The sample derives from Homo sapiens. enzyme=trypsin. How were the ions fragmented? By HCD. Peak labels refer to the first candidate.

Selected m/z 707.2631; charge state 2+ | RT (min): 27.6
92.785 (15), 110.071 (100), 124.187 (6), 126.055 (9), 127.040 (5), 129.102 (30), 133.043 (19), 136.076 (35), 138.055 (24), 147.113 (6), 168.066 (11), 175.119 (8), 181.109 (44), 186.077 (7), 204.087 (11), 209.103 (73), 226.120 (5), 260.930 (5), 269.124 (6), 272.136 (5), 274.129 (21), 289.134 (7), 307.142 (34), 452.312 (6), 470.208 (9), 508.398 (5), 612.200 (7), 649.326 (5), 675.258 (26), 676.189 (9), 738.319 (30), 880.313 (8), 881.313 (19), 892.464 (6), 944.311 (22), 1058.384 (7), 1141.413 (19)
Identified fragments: 110.071 is imm H; 129.102 is y1-H2O+; 133.043 is imm C(cam); 136.076 is imm Y; 147.113 is y1+; 181.109 is a2+; 209.103 is b2+; 269.124 is internal-PGN; 289.134 is y2-H2O+; 307.142 is y2+; 470.208 is y3+; 612.200 is b5-CH4SO+; 675.258 is prec-CH4SO++; 676.189 is b5+; 738.319 is y6+; 880.313 is b8-CH4SO+; 881.313 is y7-NH3+; 944.311 is b8+; 1058.384 is y8+; 1141.413 is y9-CH4SO+
Best candidate: HAM[+15.9949]C[+57.0215]C[+57.0215]PGNYC[+57.0215]K [99%]
Modifications: oxidation on M3, carbamidomethylation on C4, carbamidomethylation on C5 and carbamidomethylation on C10 | Calculated monoisotopic mass: 1412.5094 Da | Matched intensity: 77% | Protein: Dickkopf-related protein 1 (DKK1, O94907) | Position in protein: 124-134 | Species: Homo sapiens | Residues whose order the peaks leave open: H1-A2, P6-N8